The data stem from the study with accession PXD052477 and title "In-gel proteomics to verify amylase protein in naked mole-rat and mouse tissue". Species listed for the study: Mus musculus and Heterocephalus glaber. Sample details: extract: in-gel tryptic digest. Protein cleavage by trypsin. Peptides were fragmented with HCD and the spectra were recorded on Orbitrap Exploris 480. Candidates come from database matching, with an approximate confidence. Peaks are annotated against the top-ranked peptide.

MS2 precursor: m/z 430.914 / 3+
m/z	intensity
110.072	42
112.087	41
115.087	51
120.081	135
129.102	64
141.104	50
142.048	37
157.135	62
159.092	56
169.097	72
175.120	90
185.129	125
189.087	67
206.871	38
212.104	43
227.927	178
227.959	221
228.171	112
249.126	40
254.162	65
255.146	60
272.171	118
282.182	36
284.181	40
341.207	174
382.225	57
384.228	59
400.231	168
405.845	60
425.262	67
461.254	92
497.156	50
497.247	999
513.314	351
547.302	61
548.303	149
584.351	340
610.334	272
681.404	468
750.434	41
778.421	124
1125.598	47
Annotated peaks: 175.120 [y1+ +R] | 272.171 [y2+ +P] | 400.231 [y3+ +Q] | 513.314 [y4+ +I] | 584.351 [y5+ +A] | 681.404 [y6+ +P] | 341.207 [y6++] | 254.162 [b2+ +RP] | 382.225 [b3+ +Q] | 497.247 [b4+ +D] | 249.126 [b4++] | 610.334 [b5+ +L] | 778.421 [b7+ +PA] | 255.146 [y2-NH3+] | 141.104 [internal PA-CO] | 157.135 [internal AI-CO] | 169.097 [internal PA] | 185.129 [internal AI] | 282.182 [internal LPA] | 112.087 [R-NH3 immonium]
Best match: RPQDLPAIQPR [secure, 99%]
Mods: none | Molecular formula: C56H95N19O16 | Calculated monoisotopic mass: 1289.7204 Da | Stretches of unproven order: R1-P2